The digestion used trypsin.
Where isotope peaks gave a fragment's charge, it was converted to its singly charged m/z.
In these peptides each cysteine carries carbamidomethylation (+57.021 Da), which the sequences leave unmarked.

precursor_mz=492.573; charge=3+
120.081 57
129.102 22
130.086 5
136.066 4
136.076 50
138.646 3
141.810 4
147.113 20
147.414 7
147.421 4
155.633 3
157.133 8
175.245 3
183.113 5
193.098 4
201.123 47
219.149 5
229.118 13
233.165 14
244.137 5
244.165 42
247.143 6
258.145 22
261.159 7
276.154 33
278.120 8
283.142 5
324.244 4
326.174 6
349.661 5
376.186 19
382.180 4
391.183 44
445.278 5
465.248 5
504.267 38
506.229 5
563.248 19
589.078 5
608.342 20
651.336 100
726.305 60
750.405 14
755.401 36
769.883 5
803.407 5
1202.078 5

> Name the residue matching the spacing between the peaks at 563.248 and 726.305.
Spacing 163.057 -> tyrosine (Y), residue mass 163.063.

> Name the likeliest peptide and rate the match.
DKFDGYVFLDEK
P(correct): 0.99

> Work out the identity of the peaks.
immonium F at 120.08, y1-18 at 129.10, y1-17 at 130.09, immonium Y at 136.08, y1 at 147.11, internal LD-28 at 201.12, internal VF-28 at 219.15, internal LD at 229.12, internal FL-28 at 233.17, internal VF at 247.14, y2-18 at 258.15, internal FL at 261.16, y2 at 276.15, y5^2 at 326.17, internal FLD at 376.19, y3 at 391.18, y4 at 504.27, b4 at 506.23, b5 at 563.25, y5 at 651.34, b6 at 726.31, y6 at 750.41